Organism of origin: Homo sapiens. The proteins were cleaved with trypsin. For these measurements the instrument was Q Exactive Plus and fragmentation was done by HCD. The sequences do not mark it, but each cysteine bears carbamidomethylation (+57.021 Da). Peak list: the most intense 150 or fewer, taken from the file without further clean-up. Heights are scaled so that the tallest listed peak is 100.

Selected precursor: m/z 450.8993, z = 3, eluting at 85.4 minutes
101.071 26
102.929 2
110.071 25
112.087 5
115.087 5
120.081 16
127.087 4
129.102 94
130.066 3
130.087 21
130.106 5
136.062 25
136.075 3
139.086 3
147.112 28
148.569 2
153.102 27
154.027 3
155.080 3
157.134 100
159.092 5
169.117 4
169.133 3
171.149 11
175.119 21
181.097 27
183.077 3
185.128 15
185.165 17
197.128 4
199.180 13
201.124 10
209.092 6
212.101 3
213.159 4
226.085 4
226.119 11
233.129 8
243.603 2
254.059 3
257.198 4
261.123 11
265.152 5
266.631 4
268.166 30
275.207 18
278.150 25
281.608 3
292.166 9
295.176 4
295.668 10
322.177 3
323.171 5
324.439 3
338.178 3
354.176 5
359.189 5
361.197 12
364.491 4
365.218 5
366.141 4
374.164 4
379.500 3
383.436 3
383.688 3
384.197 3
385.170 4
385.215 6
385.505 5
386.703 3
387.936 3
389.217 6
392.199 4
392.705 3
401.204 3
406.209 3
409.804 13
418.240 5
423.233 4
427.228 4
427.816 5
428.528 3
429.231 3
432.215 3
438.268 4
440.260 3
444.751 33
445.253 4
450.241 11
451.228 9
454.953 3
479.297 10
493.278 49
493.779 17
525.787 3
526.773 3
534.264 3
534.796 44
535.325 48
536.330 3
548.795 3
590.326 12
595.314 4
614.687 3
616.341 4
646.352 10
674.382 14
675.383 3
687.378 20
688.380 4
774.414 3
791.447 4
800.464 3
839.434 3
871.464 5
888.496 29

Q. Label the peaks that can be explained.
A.
y1 147.112
y2 275.207
y3 438.268
y4 535.325
y4++ 268.166
y6 791.447
y7 888.496
y7++ 444.751
y8++ 493.278
b2 185.128
b3 366.141
y1-H2O 129.102
y1-NH3 130.087
y2-H2O 257.198
y5-NH3 646.352
y6-NH3 774.414
y7-NH3 871.464
y9-H3PO4++ 534.796
b4-H3PO4 365.218
b6-H3PO4 590.326
a2 157.134
precursor-H3PO4+++ 418.240
int. PQ 226.119
int. PY-CO 233.129
int. PY 261.123
int. YK 292.166
int. PPQ 323.171
int. PQQ 354.176
int. PYK 389.217
int. PPQQ 451.228
immonium Q 101.071
immonium Y 136.075
y1-H2O 13C 130.106
y7++ 13C 445.253
y8++ 13C 493.779
y4 13C 536.330

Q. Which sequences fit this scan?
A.
- AIT[+79.9663]PPQQPYKK | 99%